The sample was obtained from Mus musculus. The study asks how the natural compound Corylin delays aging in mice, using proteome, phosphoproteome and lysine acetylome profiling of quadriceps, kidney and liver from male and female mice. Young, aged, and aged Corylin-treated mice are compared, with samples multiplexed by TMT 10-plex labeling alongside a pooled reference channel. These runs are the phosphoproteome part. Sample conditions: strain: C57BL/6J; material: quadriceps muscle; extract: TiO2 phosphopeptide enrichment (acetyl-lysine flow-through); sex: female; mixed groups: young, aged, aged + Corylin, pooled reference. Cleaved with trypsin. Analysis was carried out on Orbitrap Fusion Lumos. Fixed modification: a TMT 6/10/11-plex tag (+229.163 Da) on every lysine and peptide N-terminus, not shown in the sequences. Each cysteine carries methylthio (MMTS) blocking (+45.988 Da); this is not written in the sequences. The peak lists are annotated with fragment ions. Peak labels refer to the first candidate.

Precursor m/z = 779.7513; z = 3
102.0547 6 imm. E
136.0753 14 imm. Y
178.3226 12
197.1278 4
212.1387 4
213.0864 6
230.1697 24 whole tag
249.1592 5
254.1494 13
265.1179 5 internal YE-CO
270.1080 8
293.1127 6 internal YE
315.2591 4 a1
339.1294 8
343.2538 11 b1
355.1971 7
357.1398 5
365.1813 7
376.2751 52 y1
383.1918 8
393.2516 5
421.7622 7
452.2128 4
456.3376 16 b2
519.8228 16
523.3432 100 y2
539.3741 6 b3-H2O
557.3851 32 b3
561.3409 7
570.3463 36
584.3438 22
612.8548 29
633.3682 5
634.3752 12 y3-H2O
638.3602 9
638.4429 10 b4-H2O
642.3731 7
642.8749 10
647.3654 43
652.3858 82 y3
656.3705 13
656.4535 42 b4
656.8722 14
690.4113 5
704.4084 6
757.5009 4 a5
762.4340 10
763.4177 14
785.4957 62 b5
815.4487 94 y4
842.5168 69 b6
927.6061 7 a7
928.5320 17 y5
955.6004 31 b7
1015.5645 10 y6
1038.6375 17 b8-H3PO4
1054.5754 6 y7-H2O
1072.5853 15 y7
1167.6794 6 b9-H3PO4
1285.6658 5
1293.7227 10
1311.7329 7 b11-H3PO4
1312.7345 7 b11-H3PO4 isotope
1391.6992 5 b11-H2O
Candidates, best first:
1. ILTVEGLT[Phospho]EGSLYEFK - 99%
Mods: phosphorylation on T8 | Elemental formula: C99[13C]8H172N19[15N]2O34P | Calculated mass: 2336.2322 Da | Precursor mass error: -0.1 ppm | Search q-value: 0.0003 | Protein match: Myomesin 2 (Myom2, Q14BI5) | Species: Mus musculus | Precursor neutral mass: 2336.232 Da | Order not shown by the fragments: T8-E9